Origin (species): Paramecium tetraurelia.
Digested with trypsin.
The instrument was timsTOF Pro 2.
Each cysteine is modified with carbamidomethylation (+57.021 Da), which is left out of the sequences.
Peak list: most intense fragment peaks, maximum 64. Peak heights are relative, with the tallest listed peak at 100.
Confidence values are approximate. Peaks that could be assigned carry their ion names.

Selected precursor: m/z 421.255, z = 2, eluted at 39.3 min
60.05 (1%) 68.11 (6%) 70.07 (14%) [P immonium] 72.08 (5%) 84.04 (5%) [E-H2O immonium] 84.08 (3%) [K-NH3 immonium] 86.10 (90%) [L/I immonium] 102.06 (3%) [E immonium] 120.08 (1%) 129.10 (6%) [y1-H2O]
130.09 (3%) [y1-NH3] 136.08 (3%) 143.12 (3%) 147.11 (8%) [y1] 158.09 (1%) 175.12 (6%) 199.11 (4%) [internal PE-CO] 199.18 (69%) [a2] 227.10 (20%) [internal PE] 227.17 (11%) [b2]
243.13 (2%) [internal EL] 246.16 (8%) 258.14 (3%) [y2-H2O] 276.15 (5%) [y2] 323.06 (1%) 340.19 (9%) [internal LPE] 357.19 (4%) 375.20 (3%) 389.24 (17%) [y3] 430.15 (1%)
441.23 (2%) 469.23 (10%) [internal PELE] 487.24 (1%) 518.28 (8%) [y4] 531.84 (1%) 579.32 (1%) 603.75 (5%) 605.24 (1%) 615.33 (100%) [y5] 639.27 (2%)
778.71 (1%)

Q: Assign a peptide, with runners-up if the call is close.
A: LLPELEK
Certainty: 98%

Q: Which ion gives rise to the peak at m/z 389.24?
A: The peak at m/z 389.24 is the ion y3, which here means the last 3 residues (LEK), charge 1+.

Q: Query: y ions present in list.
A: y1, y2, y3, y4 and y5.

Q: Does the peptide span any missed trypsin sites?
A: Count: 0.

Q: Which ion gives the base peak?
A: The signal at m/z 615.33 is annotated y5: the last 5 residues (PELEK), charge 1+.